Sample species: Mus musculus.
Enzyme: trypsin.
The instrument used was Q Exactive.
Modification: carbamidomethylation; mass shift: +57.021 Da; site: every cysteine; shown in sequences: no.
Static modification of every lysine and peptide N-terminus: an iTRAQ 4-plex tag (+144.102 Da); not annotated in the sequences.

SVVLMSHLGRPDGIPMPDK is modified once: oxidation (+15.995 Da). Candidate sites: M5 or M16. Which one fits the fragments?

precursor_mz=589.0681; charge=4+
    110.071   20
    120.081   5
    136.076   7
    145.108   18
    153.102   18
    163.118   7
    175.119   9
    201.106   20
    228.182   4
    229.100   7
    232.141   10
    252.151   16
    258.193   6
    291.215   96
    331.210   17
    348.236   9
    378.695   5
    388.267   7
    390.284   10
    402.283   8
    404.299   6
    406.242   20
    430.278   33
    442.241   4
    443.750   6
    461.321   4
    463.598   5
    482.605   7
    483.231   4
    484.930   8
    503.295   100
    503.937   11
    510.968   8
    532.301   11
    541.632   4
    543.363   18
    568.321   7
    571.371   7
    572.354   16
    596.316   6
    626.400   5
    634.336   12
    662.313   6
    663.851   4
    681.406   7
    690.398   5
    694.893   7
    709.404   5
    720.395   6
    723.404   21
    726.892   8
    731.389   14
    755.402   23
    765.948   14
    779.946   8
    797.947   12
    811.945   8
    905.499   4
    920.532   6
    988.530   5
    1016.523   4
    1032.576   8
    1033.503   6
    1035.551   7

Putting the modification on M5 matches b13+++ at 503.937, y5+ at 731.389 and b13++ at 755.402; putting it on M16 does not. Localized to M5: SVVLM(+15.99)SHLGRPDGIPMPDK.

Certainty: 0.99
Ion assignments: {"imm. H": 110.071, "tag ion": 145.108, "internal-PM-CO": 201.106, "internal-PM": 229.100, "b1+": 232.141, "y3++": 252.151, "y1+": 291.215, "b2+": 331.210, "a3+": 402.283, "y2+": 406.242, "b3+": 430.278, "y7-H2O++": 442.241, "b12+++": 484.930, "y3+": 503.295, "b13+++": 503.937, "b14+++": 541.632, "b4+": 543.363, "b5-CH4SO+": 626.400, "y4+": 634.336, "y11++": 663.851, "b5+": 690.398, "y12++": 720.395, "b12++": 726.892, "y5+": 731.389, "b13++": 755.402, "b14++": 811.945, "y8+": 1016.523}